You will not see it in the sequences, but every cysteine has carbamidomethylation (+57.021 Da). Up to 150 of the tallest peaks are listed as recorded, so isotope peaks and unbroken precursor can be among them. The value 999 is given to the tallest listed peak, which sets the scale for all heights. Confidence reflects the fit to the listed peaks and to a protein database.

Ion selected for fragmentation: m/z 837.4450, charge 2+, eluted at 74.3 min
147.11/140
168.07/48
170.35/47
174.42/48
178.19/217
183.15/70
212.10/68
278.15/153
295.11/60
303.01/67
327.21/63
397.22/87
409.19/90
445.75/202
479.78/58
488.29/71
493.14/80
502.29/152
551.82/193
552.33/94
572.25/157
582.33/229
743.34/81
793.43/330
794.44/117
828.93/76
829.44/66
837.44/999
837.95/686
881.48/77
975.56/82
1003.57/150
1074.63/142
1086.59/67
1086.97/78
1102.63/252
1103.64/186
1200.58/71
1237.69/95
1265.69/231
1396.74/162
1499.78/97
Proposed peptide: RTPVQPNPIVYMMK
How sure: very high
Modified residues: none
Formula: C75H124N20O19S2
Mass error: -2.3 ppm
Matched intensity: 51%
Residues whose order the peaks leave open: R1-Q5, P6-N7
Ions assigned:
m/z 147.11: y1
m/z 212.10: internal-PN
m/z 278.15: y2
m/z 295.11: internal-YM
m/z 327.21: a3
m/z 397.22: b7++
m/z 409.19: y3
m/z 445.75: b8++
m/z 502.29: b9++
m/z 551.82: b10++
m/z 552.33: b10++ M+1
m/z 572.25: y4
m/z 582.33: b5
m/z 793.43: b7
m/z 794.44: b7 M+1
m/z 828.93: precursor-NH3++
m/z 1003.57: b9
m/z 1102.63: b10
m/z 1103.64: b10 M+1
m/z 1265.69: b11
m/z 1396.74: b12
m/z 1499.78: y13-H2O

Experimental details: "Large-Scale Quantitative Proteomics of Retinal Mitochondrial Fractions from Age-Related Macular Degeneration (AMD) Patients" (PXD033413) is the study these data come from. The sample analysed here came from Homo sapiens. Digestion protease: trypsin. The experiment used Orbitrap Fusion Lumos as its mass spectrometer.